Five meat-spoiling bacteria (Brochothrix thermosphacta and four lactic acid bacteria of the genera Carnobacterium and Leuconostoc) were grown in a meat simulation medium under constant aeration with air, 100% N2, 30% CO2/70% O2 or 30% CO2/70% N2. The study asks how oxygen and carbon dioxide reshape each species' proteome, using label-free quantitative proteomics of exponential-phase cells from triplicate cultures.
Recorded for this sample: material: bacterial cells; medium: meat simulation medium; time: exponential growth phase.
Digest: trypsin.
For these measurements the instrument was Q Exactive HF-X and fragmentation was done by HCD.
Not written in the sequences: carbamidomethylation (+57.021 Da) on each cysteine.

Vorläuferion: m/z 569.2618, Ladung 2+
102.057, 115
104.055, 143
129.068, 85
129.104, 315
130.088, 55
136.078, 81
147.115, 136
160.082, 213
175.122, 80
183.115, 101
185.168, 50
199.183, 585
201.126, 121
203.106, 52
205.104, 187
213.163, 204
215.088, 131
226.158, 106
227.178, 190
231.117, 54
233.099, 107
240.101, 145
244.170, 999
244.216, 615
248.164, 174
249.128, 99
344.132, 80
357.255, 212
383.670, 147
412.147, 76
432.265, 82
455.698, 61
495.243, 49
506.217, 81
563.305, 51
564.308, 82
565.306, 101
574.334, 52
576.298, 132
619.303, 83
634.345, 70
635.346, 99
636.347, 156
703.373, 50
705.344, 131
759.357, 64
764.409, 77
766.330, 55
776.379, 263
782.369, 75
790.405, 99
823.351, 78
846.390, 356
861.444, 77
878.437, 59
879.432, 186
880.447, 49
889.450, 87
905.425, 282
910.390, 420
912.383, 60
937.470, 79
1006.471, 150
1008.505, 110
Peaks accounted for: 175.122 y1 | 576.298 y4 | 705.344 y5 | 776.379 y6 | 905.425 y7 | 1006.471 y8 | 233.099 b2 | 759.357 y6-NH3 | 215.088 b2-H2O | 344.132 b3-H2O | 205.104 a2 | 102.057 imm(E) | 104.055 imm(M)
Top hit: MTEAETNWR
Certainty: 0.99
Monoisotopic mass: 1136.4921 Da | Bonds covered: 6 of 8 | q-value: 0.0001 | From protein: tRNA (Adenosine(37)-N6)-threonylcarbamoyltransferase complex dimerization subunit type 1 TsaB (tsaB, A0A1D2L2W7) | Location: 220-228 | Order taken from the database: T6-W8